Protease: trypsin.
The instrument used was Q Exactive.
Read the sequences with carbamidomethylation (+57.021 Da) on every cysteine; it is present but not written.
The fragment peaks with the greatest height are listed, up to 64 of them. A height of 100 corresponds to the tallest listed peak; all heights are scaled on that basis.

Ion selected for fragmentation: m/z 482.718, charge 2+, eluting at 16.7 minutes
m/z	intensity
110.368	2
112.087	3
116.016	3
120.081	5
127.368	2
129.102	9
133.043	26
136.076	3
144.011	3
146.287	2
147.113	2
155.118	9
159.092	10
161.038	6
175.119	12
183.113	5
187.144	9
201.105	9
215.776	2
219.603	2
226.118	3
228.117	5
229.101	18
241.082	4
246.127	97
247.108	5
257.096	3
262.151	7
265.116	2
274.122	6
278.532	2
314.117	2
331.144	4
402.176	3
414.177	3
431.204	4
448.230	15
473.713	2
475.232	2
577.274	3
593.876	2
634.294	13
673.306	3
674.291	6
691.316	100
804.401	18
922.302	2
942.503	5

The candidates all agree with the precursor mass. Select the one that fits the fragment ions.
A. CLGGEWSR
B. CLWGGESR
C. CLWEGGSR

Result: A, CLGGEWSR. Per candidate, the matched b and y ions number 9 for A, 5 for B and 5 for C.

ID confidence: near certain
Ions assigned:
m/z 112.087: imm R-NH3
m/z 133.043: a1
m/z 159.092: imm W
m/z 175.119: y1
m/z 246.127: a2
m/z 262.151: y2
m/z 274.122: b2
m/z 331.144: b3
m/z 431.204: y3-NH3
m/z 448.230: y3
m/z 473.713: precursor-H2O^2+
m/z 577.274: y4
m/z 634.294: y5
m/z 673.306: y6-H2O
m/z 674.291: y6-NH3
m/z 691.316: y6
m/z 804.401: y7